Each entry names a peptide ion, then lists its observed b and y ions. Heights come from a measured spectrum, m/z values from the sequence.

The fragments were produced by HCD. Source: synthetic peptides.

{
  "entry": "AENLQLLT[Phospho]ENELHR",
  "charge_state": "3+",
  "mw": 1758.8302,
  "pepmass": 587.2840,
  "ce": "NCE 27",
  "peak_mz": [175.119, 201.087, 213.135, 312.178, 315.130, 334.677, 399.199, 425.262, 428.214, 489.706, 546.248, 554.305, 556.273, 602.790, 666.819, 668.347, 669.357, 723.361, 780.383, 797.390, 844.904, 978.404, 1091.488, 1092.497, 1204.572],
  "y": [15, 84, 3, 21, 50, 8, 4, 12, 23, 6, 14, 35, 6, 44, 14, 24, 15, 45, 100, 16, 8, 12, 11, 7, 11],
  "label": ["y1", "b2", "y3(2+)", "y2", "b3", "y5(2+)", "y6(2+)", "y3", "b4", "y7(2+)", "y8(2+)", "y4", "b5", "y9(2+)", "y10(2+)", "y5", "b6", "y11(2+)", "y12(2+)", "y6", "y13(2+)", "y7", "y8", "b9", "y9"]
}

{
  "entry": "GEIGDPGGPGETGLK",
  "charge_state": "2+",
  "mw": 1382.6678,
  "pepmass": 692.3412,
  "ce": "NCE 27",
  "peak_mz": [147.113, 187.071, 300.155, 317.218, 357.177, 418.266, 456.743, 472.204, 514.256, 542.767, 569.257, 599.309, 626.278, 701.383, 758.404, 815.426, 912.479, 966.416, 1027.505, 1084.527, 1197.611],
  "y": [2, 11, 11, 2, 4, 4, 33, 19, 6, 2, 1, 16, 2, 8, 6, 8, 100, 1, 7, 23, 2],
  "label": ["y1", "b2", "b3", "y3", "b4", "y4", "y10(2+)", "b5", "y11(2+)", "y12(2+)", "b6", "y13(2+)", "b7", "y7", "y8", "y9", "y10", "b11", "y11", "y12", "y13"]
}

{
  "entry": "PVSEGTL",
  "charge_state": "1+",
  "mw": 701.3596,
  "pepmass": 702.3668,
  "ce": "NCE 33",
  "peak_mz": [132.102, 197.128, 233.150, 284.160, 290.171, 413.203, 419.214, 470.225, 506.246, 571.272],
  "y": [11, 88, 16, 100, 26, 46, 13, 36, 32, 34],
  "label": ["y1", "b2", "y2", "b3", "y3", "b4", "y4", "b5", "y5", "b6"]
}

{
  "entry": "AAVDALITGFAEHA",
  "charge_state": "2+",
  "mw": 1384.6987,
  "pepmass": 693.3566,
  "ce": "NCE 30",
  "peak_mz": [143.081, 227.114, 242.150, 356.156, 357.177, 427.194, 428.214, 541.298, 574.262, 631.283, 654.382, 732.331, 845.415, 958.499, 959.520, 1029.536, 1030.557, 1144.563, 1243.632],
  "y": [25, 52, 14, 18, 33, 18, 37, 28, 14, 53, 6, 100, 90, 46, 17, 22, 9, 36, 6],
  "label": ["b2", "y2", "b3", "y3", "b4", "y4", "b5", "b6", "y5", "y6", "b7", "y7", "y8", "y9", "b10", "y10", "b11", "y11", "y12"]
}

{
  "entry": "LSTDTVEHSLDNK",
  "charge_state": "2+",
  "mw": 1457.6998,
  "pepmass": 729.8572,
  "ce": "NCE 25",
  "peak_mz": [147.113, 201.123, 261.156, 302.171, 376.183, 417.198, 489.267, 518.246, 521.762, 576.299, 579.275, 617.314, 629.799, 656.804, 673.315, 713.358, 746.357, 842.400, 883.416, 941.469, 970.448, 1042.516, 1083.532, 1157.543, 1198.559, 1258.591, 1312.602, 1345.623],
  "y": [12, 22, 100, 1, 17, 15, 8, 9, 11, 27, 15, 7, 80, 4, 77, 37, 7, 48, 16, 25, 7, 24, 9, 17, 59, 17, 11, 6],
  "label": ["y1", "b2", "y2", "b3", "y3", "b4", "y4", "b5", "y9(2+)", "y5", "y10(2+)", "b6", "y11(2+)", "b12(2+)", "y12(2+)", "y6", "b7", "y7", "b8", "y8", "b9", "y9", "b10", "y10", "b11", "y11", "b12", "y12"]
}

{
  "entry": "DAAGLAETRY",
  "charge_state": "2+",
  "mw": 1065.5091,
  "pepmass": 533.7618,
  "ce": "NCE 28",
  "peak_mz": [182.081, 187.071, 258.108, 315.130, 338.182, 376.701, 405.211, 428.214, 439.230, 440.730, 476.248, 499.251, 568.273, 639.310, 752.394, 809.415, 880.452, 885.442],
  "y": [30, 24, 12, 19, 4, 5, 2, 19, 19, 7, 2, 4, 34, 100, 17, 33, 17, 3],
  "label": ["y1", "b2", "b3", "b4", "y2", "y6(2+)", "y7(2+)", "b5", "y3", "y8(2+)", "y9(2+)", "b6", "y4", "y5", "y6", "y7", "y8", "b9"]
}